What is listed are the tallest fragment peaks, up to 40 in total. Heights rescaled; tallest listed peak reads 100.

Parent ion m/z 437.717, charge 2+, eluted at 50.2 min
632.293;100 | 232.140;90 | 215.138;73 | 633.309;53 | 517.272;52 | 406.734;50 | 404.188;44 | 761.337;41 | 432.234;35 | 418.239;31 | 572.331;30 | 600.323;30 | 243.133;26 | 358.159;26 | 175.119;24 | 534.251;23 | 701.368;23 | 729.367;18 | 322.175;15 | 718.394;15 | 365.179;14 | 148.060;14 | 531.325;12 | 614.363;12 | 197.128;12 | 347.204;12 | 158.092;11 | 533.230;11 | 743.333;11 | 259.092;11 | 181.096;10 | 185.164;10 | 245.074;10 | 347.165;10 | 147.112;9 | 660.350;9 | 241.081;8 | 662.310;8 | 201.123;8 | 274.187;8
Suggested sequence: IEDLGN[Deamidated]GR (prob. 99%)
Modifications: deamidation on N6 | Formula: C35H59N11O15 | Monoisotopic mass: 873.4192 Da | Intensity explained: 51% | Backbone bonds with an ion: 7 of 7 | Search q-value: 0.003 | Order not fixed by the main ion series: none
Matched peaks:
m/z 632.293: y6
m/z 232.140: y2
m/z 215.138: a2
m/z 517.272: y5
m/z 404.188: y4
m/z 761.337: y7
m/z 243.133: b2
m/z 358.159: b3
m/z 175.119: y1
m/z 158.092: y1-NH3
m/z 743.333: y7-H2O
m/z 245.074: internal-ED
m/z 347.165: y3

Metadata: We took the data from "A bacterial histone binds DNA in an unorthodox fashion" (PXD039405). For digestion, trypsin was used. The fragmentation method was HCD.